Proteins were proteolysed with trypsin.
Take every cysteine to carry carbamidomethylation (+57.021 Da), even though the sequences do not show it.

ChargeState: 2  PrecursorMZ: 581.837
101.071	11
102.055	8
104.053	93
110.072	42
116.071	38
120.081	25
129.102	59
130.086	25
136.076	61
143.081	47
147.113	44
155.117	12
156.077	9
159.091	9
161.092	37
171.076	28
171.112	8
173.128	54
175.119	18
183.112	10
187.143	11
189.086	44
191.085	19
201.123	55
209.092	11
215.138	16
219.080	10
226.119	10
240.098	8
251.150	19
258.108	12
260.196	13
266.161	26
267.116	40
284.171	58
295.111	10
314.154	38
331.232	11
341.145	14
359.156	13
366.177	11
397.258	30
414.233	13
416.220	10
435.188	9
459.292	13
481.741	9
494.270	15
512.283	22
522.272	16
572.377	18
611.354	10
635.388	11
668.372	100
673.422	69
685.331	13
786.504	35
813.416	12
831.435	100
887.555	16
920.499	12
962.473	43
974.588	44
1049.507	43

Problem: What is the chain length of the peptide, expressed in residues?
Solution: A total of 11 residues.

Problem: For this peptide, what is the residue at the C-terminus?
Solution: K, that is, lysine.

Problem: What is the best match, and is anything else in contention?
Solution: STSTITLQALK
Confidence: 99%
Alternatives: -

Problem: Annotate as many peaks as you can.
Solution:
147.113 y1
260.196 y2
331.232 y3
459.292 y4
572.377 y5
673.422 y6
786.504 y7
887.555 y8
974.588 y9
189.086 b2
129.102 y1-H2O
130.086 y1-NH3
171.076 b2-H2O
258.108 b3-H2O
359.156 b4-H2O
161.092 a2
414.233 int. TLQA
101.071 Imm-Q

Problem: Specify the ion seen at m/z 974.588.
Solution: m/z 974.588 is identified as y9, representing the last 9 residues (STITLQALK), charge 1+.

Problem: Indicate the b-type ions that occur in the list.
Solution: b2.

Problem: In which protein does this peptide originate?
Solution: Myosin light chain kinase, smooth muscle (Mylk, Q6PDN3), residues 331 to 341.

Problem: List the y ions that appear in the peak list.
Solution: y1, y2, y3, y4, y5, y6, y7, y8 and y9.